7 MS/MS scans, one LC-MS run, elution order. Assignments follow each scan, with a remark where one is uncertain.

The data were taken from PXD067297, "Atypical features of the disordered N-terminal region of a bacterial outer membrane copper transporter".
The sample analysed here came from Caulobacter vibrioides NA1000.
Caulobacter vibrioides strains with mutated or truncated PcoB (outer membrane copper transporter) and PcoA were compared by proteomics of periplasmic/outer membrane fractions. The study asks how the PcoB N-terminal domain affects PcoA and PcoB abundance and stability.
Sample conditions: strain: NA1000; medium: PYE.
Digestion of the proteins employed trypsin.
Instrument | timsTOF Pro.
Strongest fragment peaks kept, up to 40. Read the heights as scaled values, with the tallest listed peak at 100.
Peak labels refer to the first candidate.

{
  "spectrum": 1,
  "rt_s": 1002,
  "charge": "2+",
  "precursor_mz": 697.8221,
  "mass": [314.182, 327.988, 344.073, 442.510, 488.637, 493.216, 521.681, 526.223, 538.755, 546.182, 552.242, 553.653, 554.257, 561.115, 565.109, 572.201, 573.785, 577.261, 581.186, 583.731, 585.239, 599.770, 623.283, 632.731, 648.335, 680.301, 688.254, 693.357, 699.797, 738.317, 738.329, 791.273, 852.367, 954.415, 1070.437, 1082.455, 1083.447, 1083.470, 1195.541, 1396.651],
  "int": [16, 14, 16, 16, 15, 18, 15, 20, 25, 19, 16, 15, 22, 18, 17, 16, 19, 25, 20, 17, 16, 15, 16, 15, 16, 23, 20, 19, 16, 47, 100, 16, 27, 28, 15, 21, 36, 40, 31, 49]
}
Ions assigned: 738.329: y6 | 1195.541: y10 | 852.367: y7 | 1082.455: y9
Matches:
- AQIETNPGNC(+57.02)YK [0.80]

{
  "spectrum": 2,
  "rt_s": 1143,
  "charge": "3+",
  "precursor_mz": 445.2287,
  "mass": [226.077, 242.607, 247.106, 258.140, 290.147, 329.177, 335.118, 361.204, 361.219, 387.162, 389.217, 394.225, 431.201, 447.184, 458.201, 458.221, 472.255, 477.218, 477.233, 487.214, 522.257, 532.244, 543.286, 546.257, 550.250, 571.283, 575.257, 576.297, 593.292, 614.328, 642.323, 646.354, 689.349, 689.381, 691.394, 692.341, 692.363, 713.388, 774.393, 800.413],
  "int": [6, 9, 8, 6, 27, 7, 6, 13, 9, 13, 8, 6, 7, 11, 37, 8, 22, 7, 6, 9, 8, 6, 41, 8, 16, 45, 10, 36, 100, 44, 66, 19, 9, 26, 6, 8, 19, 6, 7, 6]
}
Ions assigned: 593.292: y5 | 642.323: b6 | 571.283: b5 | 614.328: a6 | 543.286: a5 | 458.201: b4 | 692.363: y6 | 387.162: DRD internal | 522.257: y4
Matches:
- ADRDIAVAT(-18.01)YEK [0.60]
- ADRDIAVATYE(-18.01)K [0.30]
These differ only in where the modification sits.

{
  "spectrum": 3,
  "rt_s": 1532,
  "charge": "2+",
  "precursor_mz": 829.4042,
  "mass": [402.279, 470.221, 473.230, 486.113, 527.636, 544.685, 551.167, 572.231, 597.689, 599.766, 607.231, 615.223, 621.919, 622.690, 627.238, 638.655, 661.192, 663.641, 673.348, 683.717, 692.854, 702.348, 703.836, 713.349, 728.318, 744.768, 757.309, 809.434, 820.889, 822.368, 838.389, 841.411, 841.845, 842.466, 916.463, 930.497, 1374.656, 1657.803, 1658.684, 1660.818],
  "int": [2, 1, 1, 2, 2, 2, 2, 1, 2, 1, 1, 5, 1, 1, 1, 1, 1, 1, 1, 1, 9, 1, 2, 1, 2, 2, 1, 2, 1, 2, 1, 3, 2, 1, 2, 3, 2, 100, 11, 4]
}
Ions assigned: 1657.803: prec | 692.854: y12++ | 615.223: b6 | 930.497: y8 | 402.279: y3 | 820.889: prec-NH3++
Matches:
- TGDPDEIEANVDKVR [0.70]

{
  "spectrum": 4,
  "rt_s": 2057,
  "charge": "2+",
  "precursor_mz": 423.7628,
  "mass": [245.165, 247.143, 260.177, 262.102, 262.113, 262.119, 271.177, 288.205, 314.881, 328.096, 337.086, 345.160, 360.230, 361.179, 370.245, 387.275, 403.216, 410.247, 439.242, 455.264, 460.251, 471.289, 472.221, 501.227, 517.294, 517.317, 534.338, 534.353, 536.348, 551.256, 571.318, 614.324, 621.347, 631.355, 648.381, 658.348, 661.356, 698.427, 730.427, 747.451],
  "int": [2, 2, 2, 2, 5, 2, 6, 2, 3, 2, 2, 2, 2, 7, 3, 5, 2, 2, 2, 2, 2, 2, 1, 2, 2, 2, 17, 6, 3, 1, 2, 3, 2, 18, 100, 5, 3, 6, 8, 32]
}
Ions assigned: 648.381: y5 | 747.451: y6 | 631.355: y5-NH3 | 534.338: y4 | 730.427: y6-NH3 | 271.177: y2-NH3 | 387.275: y3 | 370.245: y3-NH3 | 247.143: FV internal | 262.119: NF internal | 288.205: y2 | 360.230: FVL internal | 460.251: b4 | 517.317: y4-NH3
Matches:
- VVNFVLR [0.99]
Matched intensity: 74%; Termini: one end was not made by the enzyme; Stretches of unproven order: L6-R7

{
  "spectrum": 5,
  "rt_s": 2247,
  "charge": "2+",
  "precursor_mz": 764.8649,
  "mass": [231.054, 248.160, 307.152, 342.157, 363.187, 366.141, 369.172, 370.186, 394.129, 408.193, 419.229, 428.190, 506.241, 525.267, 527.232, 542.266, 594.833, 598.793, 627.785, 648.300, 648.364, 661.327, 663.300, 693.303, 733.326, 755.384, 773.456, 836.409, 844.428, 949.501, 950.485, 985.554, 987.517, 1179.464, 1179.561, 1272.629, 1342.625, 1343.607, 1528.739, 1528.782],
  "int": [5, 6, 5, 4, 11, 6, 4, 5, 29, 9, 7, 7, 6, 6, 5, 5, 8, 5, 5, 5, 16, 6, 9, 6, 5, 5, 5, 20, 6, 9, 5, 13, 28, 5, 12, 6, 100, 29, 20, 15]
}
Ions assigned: 1342.625: y12 | 836.409: y8 | 648.364: y6 | 1179.561: y11 | 363.187: y3 | 949.501: y9 | 663.300: y12-NH3++ | 693.303: b6 | 248.160: y2
Matches:
- SVYN(+0.98)DLGMTLADTK [0.98]
Matched intensity: 41%; Stretches of unproven order: S1-V2, N4-D5, G7-M8, T9-A11, T13-K14

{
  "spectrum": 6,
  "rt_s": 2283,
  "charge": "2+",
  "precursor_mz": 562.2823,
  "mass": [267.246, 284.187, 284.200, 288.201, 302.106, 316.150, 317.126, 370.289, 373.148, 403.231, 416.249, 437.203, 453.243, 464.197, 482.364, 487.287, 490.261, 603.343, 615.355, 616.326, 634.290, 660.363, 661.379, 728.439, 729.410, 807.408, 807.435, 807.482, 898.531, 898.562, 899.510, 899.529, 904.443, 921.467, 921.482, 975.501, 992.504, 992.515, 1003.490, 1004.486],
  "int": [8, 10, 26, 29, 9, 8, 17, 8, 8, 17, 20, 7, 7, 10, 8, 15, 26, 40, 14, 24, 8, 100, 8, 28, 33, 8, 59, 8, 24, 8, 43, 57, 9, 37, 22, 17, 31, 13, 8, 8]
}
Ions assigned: 660.363: y6 | 807.435: y7 | 603.343: y5 | 288.201: y2 | 490.261: y4 | 921.482: y8 | 975.501: y9-NH3 | 403.231: y3 | 317.126: b3 | 992.515: y9 | 464.197: b4 | 904.443: y8-NH3 | 316.150: LSD internal | 634.290: b6
Matches:
- MANFGLSDLR [0.99]
Matched intensity: 45%; Termini: one end was not made by the enzyme; Stretches of unproven order: L9-R10

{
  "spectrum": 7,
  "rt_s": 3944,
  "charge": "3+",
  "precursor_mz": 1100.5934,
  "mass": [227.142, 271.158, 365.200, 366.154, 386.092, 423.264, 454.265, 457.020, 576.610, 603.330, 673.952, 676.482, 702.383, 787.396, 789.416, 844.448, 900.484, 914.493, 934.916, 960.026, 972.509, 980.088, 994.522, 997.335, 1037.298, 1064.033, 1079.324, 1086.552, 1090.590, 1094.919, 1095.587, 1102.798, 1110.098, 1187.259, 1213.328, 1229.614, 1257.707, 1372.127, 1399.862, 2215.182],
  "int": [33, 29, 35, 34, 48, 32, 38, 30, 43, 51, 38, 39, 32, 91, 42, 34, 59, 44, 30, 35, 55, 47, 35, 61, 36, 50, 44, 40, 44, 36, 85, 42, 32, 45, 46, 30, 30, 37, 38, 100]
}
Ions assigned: 2215.182: b21 | 787.396: y8 | 900.484: y9 | 914.493: b9 | 844.448: y16++
Matches:
- SSGQISQIIGVIDEIAFQTNLLALNAGVEAAR isolated at M+1 [0.20]
- SSEQIGSIIGVIDEIAFQTNLLALNAGVEAAR [0.05]
More than one peptide fits the precursor and some of the fragments.